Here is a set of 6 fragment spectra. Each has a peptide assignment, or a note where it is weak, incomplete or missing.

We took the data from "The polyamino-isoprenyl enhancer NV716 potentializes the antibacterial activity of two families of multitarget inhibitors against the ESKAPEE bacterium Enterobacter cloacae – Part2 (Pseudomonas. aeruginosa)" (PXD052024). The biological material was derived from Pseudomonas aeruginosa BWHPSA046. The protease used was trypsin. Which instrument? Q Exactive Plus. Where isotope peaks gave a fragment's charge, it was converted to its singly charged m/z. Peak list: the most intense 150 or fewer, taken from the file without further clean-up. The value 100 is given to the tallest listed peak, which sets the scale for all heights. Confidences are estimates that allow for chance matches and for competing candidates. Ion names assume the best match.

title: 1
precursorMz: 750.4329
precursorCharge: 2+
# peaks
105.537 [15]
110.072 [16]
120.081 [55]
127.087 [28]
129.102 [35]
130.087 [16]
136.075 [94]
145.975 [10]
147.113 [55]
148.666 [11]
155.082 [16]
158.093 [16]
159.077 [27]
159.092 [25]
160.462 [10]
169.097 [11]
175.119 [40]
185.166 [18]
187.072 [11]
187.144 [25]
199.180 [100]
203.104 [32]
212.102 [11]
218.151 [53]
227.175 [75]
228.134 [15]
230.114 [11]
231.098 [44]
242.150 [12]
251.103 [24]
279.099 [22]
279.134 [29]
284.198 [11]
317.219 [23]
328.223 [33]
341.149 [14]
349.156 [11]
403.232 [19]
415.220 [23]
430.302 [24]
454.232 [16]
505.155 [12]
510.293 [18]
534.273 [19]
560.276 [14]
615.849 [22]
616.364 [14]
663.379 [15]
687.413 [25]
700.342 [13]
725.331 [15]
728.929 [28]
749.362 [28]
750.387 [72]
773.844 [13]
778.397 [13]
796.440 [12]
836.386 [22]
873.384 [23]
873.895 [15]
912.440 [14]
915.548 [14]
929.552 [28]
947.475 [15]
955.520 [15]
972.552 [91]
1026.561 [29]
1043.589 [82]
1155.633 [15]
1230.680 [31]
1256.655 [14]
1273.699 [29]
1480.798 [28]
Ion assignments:
- y1 +K, 147.11
- y2 +A, 218.15
- y3 +V, 317.22
- y4 +L, 430.30
- y6 +AW, 687.41
- y8 +GK[Carbamyl], 915.55
- y9 +G, 972.55
- y10 +A, 1043.59
- y12 +TE, 1273.70
- b2 +LL, 227.18
- b3 +T, 328.22
- y1-H2O, 129.10
- y1-NH3, 130.09
- y9-NH3, 955.52
- y10-NH3, 1026.56
- y11-NH3, 1155.63
- y12-NH3, 1256.66
- b5-H2O, 510.29
- a2, 199.18
- int TE-CO, 203.10
- int TE, 231.10
- int LVA, 284.20
- int LTEA, 415.22
- imm(W), 159.09
Best hit: LLTEAGGK[Carbamyl]AWLVAK, probability 90%
Molecular formula: C69H114N18O19; Precursor mass error: +0.3 ppm; Intensity explained: 46%; Observed mass: 1498.851 Da

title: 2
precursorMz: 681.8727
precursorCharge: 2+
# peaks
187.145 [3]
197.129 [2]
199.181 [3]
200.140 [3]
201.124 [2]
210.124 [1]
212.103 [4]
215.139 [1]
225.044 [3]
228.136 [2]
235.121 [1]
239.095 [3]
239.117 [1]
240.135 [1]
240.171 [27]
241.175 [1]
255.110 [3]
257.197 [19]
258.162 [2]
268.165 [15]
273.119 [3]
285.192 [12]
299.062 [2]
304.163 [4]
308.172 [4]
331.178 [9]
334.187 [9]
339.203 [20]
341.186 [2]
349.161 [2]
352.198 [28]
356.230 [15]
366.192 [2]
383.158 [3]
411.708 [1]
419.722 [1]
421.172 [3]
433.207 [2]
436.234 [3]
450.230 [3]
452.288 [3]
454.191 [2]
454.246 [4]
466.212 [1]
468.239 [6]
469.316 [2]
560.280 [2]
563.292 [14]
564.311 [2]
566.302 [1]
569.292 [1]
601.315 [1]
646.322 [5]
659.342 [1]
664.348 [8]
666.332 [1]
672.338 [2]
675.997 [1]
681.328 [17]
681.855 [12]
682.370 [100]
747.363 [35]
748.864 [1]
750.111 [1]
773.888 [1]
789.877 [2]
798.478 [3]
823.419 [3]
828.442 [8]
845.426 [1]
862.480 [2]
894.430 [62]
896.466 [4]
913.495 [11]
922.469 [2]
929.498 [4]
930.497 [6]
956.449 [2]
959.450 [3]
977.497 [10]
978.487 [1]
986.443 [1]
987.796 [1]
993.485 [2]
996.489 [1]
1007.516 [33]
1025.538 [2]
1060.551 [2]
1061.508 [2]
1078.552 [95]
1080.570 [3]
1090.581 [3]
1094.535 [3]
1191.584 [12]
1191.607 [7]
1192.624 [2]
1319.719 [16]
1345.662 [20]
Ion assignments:
- y2 +ER, 304.16
- y3 +E, 433.21
- y5 +NV, 646.32
- y6 +T, 747.36
- y7 +F, 894.43
- y8 +L, 1007.52
- y9 +A, 1078.55
- b2 +K[Carbamyl]I, 285.19
- b3 +A, 356.23
- b4 +L, 469.32
- y9-H2O, 1060.55
- b2-NH3, 268.17
- b3-NH3, 339.20
- b4-NH3, 452.29
- a2, 257.20
Best hit: K[Carbamyl]IALFTNVEER, probability 90%
Molecular formula: C60H99N17O19; Precursor mass error: +0.4 ppm; Intensity explained: 41%; Observed mass: 1361.731 Da

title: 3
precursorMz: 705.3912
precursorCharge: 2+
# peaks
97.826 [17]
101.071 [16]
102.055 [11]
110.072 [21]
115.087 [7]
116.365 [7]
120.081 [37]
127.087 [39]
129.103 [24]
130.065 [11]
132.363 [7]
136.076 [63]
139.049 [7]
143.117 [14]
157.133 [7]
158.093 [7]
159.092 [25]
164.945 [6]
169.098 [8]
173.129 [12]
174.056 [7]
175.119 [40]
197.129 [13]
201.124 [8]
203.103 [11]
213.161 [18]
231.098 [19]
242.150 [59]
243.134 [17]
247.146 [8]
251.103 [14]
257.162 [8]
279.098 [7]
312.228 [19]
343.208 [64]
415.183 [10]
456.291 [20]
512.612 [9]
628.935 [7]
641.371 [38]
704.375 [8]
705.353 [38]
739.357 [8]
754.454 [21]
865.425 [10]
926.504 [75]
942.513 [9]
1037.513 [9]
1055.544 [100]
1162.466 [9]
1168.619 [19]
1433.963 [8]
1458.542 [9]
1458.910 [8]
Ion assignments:
- y1 +R, 175.12
- y3 +PA, 343.21
- y4 +L, 456.29
- y6 +NA, 641.37
- y7 +L, 754.45
- y8 +D[Carbamidomethyl], 926.50
- y9 +E, 1055.54
- y10 +L, 1168.62
- b3 +AGL, 242.15
- y1-NH3, 158.09
- a2, 101.07
- int PA, 169.10
- int LE, 243.13
- int LED[Carbamidomethyl], 415.18
- imm(E), 102.06
Best hit: AGLLED[Carbamidomethyl]LNALPAR, probability 75%
Observed mass: 1408.768 Da

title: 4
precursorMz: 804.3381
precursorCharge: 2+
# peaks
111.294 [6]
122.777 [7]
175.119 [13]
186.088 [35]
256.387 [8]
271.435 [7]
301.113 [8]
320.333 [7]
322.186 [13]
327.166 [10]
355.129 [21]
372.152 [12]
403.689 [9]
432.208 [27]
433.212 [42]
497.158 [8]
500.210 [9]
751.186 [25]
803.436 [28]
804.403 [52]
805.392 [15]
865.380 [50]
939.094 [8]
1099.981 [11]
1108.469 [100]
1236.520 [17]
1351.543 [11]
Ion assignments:
- y1 +R, 175.12
- y2 +F, 322.19
- y7, 865.38
- y9 +GE[Carbamidomethyl], 1108.47
- y10 +Q, 1236.52
- y11 +D, 1351.54
- b2 +AN, 186.09
- b4 +AD, 372.15
- b5 +Q, 500.21
- y3-H2O, 433.21
- b4-NH3, 355.13
- int NAD, 301.11
Best hit: ANADQGE[Carbamidomethyl]GDQNEFR, probability 70%
Observed mass: 1606.662 Da

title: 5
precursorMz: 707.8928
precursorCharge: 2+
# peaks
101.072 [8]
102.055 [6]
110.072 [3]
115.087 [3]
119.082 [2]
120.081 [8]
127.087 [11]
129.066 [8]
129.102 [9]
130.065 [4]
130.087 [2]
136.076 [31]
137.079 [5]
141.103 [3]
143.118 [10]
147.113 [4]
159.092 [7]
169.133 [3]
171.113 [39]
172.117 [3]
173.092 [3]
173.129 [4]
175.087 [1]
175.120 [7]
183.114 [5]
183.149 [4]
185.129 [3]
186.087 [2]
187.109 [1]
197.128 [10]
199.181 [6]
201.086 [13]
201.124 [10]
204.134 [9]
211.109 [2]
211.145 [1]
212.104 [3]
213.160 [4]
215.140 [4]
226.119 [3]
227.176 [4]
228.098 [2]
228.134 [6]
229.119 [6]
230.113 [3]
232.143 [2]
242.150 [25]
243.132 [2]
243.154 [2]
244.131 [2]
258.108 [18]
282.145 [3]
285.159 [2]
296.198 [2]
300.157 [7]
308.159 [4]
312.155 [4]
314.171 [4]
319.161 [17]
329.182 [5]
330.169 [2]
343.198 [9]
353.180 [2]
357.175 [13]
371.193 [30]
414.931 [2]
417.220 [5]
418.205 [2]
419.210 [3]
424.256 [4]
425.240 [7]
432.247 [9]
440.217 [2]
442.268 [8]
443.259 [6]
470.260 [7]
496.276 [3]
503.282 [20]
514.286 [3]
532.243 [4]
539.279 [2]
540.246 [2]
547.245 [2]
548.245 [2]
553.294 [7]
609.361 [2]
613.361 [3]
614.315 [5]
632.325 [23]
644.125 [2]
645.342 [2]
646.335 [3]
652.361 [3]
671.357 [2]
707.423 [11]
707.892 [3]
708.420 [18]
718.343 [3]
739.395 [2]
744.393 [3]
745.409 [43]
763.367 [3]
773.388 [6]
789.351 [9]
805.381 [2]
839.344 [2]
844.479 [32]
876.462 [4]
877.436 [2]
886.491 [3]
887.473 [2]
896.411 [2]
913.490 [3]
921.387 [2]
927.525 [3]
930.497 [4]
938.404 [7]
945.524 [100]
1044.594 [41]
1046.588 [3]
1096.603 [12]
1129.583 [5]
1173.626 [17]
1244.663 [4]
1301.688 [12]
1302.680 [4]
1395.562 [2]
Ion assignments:
- y1 +K, 147.11
- y2 +D[Carbamidomethyl], 319.16
- y3 +L, 432.25
- y4 +A, 503.28
- y5 +E, 632.33
- y6 +L, 745.41
- y7 +V, 844.48
- y8 +T, 945.52
- y9 +V, 1044.59
- y10 +E, 1173.63
- y11 +A, 1244.66
- y12 +G, 1301.69
- b2 +LG, 171.11
- b3 +A, 242.15
- b4 +E, 371.19
- b5 +V, 470.26
- y1-H2O, 129.10
- y1-NH3, 130.09
- y5-H2O, 614.32
- y8-H2O, 927.53
- y9-NH3^2+, 514.29
- b4-H2O, 353.18
- b6-H2O, 553.29
- b7-H2O, 652.36
- a2, 143.12
- a4, 343.20
- a5, 442.27
- precursor^2+, 707.89
- int GA-CO, 101.07
- int GA, 129.07
- int AE-CO, 173.09
- int VT-CO, 173.13
- int VT-H2O, 183.11
- int AL, 185.13
- int AE, 201.09
- int VT, 201.12
- int EV-H2O, 211.11
- int VL, 213.16
- int LE-CO, 215.14
- int EV, 229.12
- int LE, 243.13
- int GAE, 258.11
- int AEV-H2O, 282.15
- int AEV, 300.16
- int EVT-H2O, 312.16
- int LEA, 314.17
- int EVT, 330.17
- int ALD[Carbamidomethyl], 357.18
- imm(E), 102.06
- b2 isotope, 172.12
- b3 isotope, 243.15
Best hit: LGAEVTVLEALD[Carbamidomethyl]K, probability 75%
Observed mass: 1413.771 Da

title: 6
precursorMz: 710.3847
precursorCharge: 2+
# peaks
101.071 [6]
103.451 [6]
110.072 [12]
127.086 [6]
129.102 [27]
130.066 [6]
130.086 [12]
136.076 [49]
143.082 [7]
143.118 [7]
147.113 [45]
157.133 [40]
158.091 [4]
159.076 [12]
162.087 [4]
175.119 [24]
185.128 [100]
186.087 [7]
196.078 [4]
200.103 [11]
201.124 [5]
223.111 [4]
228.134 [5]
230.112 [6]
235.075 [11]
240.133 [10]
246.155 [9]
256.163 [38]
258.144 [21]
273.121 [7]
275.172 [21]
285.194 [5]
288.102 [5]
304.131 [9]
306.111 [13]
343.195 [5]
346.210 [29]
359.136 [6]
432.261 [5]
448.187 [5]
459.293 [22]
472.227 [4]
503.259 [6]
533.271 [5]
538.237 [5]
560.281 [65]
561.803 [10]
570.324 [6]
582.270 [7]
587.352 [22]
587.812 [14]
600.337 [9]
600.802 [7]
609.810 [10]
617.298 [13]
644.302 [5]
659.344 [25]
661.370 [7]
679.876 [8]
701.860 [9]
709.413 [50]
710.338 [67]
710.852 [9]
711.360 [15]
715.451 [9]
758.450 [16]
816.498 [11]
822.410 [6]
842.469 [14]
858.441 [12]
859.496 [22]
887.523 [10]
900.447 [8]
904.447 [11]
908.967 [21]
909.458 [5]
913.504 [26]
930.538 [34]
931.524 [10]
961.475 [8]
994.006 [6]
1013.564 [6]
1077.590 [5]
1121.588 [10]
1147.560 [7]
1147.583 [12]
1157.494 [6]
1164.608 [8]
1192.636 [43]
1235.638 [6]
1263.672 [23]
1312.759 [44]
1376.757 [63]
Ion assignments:
- y1 +K, 147.11
- y2 +Q, 275.17
- y3 +A, 346.21
- y4 +L, 459.29
- y5 +Q, 587.35
- y6 +K[Carbamyl], 758.45
- y7 +T, 859.50
- y8 +A, 930.54
- y9 +M[Oxidation], 1077.59
- y10 +S, 1164.61
- y11 +A, 1235.64
- b2 +IA, 185.13
- b3 +A, 256.16
- b4 +S, 343.20
- b9, 961.48
- y1-H2O, 129.10
- y1-NH3, 130.09
- y2-NH3, 258.14
- y5-NH3, 570.32
- y7-NH3, 842.47
- y8-NH3, 913.50
- y10-NH3, 1147.58
- y11-NH3^2+, 609.81
- b5-H2O, 472.23
- b7-H2O, 644.30
- a2, 157.13
- precursor-NH3^2+, 701.86
- int AA, 143.08
- int AS, 159.08
- int AQ, 200.10
- int AAS, 230.11
- int SM[Oxidation], 235.08
- int ASM[Oxidation]-H2O, 288.10
- int ASM[Oxidation], 306.11
- imm(Q), 101.07
Best hit: IAASM[Oxidation]ATK[Carbamyl]QLAQK, probability 90%
Molecular formula: C59H106N18O20S; Precursor mass error: -0.2 ppm; Intensity explained: 44%; Observed mass: 1418.755 Da